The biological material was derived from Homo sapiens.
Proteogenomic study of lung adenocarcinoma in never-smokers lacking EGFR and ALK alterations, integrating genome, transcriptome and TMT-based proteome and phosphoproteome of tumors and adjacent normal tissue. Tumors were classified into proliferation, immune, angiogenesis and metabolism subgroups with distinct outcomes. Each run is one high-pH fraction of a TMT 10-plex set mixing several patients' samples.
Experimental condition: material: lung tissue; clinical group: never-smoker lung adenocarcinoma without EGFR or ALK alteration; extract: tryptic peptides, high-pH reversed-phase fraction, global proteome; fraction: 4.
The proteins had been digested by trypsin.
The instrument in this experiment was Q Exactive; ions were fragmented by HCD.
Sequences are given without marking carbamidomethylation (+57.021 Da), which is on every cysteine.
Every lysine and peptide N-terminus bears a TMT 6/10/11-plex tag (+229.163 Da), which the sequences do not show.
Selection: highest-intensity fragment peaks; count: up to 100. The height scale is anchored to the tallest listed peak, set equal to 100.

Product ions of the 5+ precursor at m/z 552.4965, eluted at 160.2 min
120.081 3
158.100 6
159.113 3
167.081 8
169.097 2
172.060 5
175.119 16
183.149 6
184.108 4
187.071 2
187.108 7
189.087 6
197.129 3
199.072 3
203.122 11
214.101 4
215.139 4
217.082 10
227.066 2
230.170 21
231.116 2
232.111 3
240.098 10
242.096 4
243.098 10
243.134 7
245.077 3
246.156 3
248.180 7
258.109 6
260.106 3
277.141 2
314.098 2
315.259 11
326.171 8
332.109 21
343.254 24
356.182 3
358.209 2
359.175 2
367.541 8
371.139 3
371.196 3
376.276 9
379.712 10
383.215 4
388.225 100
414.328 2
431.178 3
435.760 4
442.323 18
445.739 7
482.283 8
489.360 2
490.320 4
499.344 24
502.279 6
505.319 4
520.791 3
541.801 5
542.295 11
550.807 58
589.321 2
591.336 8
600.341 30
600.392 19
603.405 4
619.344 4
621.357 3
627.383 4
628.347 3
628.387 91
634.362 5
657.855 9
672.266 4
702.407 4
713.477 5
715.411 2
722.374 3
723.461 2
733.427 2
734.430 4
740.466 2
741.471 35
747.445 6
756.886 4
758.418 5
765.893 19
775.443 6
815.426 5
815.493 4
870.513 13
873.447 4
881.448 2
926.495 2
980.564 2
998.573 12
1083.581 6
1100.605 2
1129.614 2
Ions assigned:
- 159.113: internal VS-CO
- 169.097: internal VS-H2O
- 175.119: y1
- 187.071: internal GE
- 187.108: internal VS
- 189.087: internal SE-CO
- 197.129: internal VP
- 199.072: internal SE-H2O
- 203.122: internal MV-CO
- 215.139: internal EL-CO
- 217.082: internal SE
- 227.066: internal ED-H2O
- 230.170: intact tag
- 231.116: internal MV
- 232.111: internal QM-CO
- 240.098: internal EQ-H2O
- 243.134: internal EL
- 245.077: internal ED
- 246.156: y2
- 258.109: internal EQ
- 260.106: internal QM
- 314.098: internal SED-H2O
- 315.259: a1
- 326.171: internal PLD
- 332.109: internal SED
- 343.254: b1
- 359.175: internal QMV
- 367.541: y9+++
- 371.196: internal LEQ
- 379.712: y6-NH3++
- 383.215: y3
- 388.225: y6++
- 414.328: a2
- 431.178: internal VSED
- 442.323: b2
- 445.739: y7++
- 482.283: y4
- 499.344: b3
- 502.279: y8++
- 541.801: y9-H2O++
- 542.295: y9-NH3++
- 550.807: y9++
- 591.336: y10-H2O++
- 600.341: y10++
- 600.392: a4
- 621.357: y5-NH3
- 628.387: b4
- 657.855: y11++
- 713.477: a5
- 722.374: y12++
- 723.461: b5-H2O
- 741.471: b5
- 756.886: y13-H2O++
- 758.418: y6-NH3
- 765.893: y13++
- 775.443: y6
- 815.426: y14++
- 870.513: b6
- 873.447: y7-NH3
- 980.564: b7-H2O
- 998.573: b7
- 1083.581: y9-NH3
- 1100.605: y9
- 1129.614: b8
Top hit: IVGELEQMVSEDVPLDHRVHAR (0.99)
Modified residues: only the fixed ones; Monoisotopic mass: 2757.4435 Da; Bond coverage: 20 of 21; Species: Homo sapiens; Precursor neutral mass: 2757.446 Da
Likely also present: VMELLVHLNK, charge 3, m/z 552.01; its peaks: y1 376.276, y2 490.320, b3 589.321, y3 603.405, b4 702.407, y4 740.466, b5 815.493